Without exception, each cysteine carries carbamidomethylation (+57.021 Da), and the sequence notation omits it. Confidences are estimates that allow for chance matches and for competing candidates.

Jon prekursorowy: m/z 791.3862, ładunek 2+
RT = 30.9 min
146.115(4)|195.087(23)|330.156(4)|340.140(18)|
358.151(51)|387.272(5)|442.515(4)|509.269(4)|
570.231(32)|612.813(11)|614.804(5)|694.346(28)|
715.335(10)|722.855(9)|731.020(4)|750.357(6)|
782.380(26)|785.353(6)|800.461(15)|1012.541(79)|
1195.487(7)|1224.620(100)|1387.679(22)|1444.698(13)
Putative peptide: HGYPDPDQVADLVR
Reliability: good
Monoisotopic mass: 1580.7583 Da
Mass error: -0.3 ppm
Bonds covered: 6 of 13
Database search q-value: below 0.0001
Protein's organism: Ferrimicrobium acidiphilum
Peak assignments: 195.087 -> b2; 330.156 -> a3; 340.140 -> b3-H2O; 358.151 -> b3; 387.272 -> y3; 570.231 -> b5; 612.813 -> y11++; 694.346 -> y12++; 722.855 -> y13++; 782.380 -> prec-H2O++; 800.461 -> y7; 1012.541 -> y9; 1224.620 -> y11; 1387.679 -> y12; 1444.698 -> y13

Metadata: Taxonomy: Ferrimicrobium acidiphilum DSM 19497. Sample conditions: strain: DSM 19497; material: cells. The protein sample was treated with trypsin for digestion. Instrument: Orbitrap Fusion (fragmentation by HCD).